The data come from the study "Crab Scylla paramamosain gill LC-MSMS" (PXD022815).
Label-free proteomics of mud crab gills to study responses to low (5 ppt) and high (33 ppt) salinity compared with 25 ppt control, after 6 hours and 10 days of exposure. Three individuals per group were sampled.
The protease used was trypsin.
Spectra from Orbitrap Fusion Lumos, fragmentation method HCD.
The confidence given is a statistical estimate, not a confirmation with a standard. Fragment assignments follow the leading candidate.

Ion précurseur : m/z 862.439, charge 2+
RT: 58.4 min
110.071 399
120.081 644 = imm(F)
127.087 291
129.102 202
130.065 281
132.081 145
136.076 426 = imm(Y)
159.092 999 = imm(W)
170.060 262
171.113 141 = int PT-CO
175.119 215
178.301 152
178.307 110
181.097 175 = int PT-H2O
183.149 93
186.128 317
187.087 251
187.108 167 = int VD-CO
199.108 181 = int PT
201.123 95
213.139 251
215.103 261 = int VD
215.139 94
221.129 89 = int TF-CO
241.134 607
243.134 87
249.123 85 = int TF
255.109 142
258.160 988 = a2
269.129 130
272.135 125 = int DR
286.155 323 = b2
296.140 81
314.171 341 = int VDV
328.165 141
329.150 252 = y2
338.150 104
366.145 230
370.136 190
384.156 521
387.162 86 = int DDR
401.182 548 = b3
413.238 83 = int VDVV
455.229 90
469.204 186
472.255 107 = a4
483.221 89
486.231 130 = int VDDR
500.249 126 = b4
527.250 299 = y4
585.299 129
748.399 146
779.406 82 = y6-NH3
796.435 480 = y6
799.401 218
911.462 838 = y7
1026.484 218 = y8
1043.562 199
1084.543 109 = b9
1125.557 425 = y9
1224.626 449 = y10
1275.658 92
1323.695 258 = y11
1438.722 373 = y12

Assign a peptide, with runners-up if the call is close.
WVDVVVDDRLPTFY
Reliability: 99%

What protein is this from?
Calpain-B (O3P69_006344, A0AAW0U279), residues 640 to 653.

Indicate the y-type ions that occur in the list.
y2, y4, y6, y7, y8, y9, y10, y11 and y12.